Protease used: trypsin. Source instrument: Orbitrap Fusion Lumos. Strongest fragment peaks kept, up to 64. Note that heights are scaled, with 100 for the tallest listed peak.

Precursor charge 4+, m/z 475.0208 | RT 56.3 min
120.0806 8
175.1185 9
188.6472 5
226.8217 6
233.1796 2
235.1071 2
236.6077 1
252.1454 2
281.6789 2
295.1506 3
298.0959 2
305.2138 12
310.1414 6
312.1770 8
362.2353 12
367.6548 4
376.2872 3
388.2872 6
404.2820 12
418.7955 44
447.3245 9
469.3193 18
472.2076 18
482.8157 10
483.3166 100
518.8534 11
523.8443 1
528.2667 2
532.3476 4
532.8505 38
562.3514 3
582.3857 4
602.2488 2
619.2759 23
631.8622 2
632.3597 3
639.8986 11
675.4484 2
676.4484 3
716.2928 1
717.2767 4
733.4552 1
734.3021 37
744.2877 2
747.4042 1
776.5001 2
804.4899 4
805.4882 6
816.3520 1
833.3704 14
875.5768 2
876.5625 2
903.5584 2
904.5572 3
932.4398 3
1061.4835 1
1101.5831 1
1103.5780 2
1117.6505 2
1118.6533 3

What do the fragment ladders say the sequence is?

For the precursor at m/z 475.0208 in charge state 4+, the neutral mass is 1896.054 Da.

From a start of water plus a proton (19.018), the y ions read from the C-terminal end:
y1 175.1185: +156.1007 = R
y2 312.1770: +137.0585 = H
y3 472.2076: +160.0306 = C(+57.02)
y4 619.2759: +147.0683 = F
y5 734.3021: +115.0262 = D
y6 833.3704: +99.0683 = V
y7 932.4398: +99.0694 = V
y8 1061.4835: +129.0437 = E
How far from the last y ion to MH+? 835.58 = maybe K(+304.21) + V, after taking off the terminal +304.21; order not shown

That gives [835.58]EVVDFC[+57.0215]HR; these steps do not settle the rest.

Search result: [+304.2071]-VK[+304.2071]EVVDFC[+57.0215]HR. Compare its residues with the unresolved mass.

Gap 835.58 -> [+304.2071]-VK[+304.2071] (835.578)
Whole peptide: calculated 1896.054 Da, measured 1896.054.

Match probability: 0.99
Fragment annotation: y(1) +R = 175.12, y(2) +H = 312.18, y(3) +C[+57.0215] = 472.21, y(3)++ = 236.61, y(4) +F = 619.28, y(4)++ = 310.14, y(5) +D = 734.30, y(5)++ = 367.65, y(6) +V = 833.37, y(7) +V = 932.44, y(8) +E = 1061.48, b(1) +[+304.2071]-V = 404.28, b(2)++ +K[+304.2071] = 418.80, b(3)++ +E = 483.32, b(4)++ +V = 532.85, b(5)++ +V = 582.39, b(6)++ +D = 639.90, y(2)-NH3 = 295.15, y(4)-NH3 = 602.25, y(5)-H2O = 716.29, y(5)-NH3 = 717.28, y(6)-NH3 = 816.35, b(4)-H2O++ = 523.84, a(1) = 376.29, int C[+57.0215]H = 298.10, int K[+304.2071]E = 562.35, imm F = 120.08, intact tag = 305.21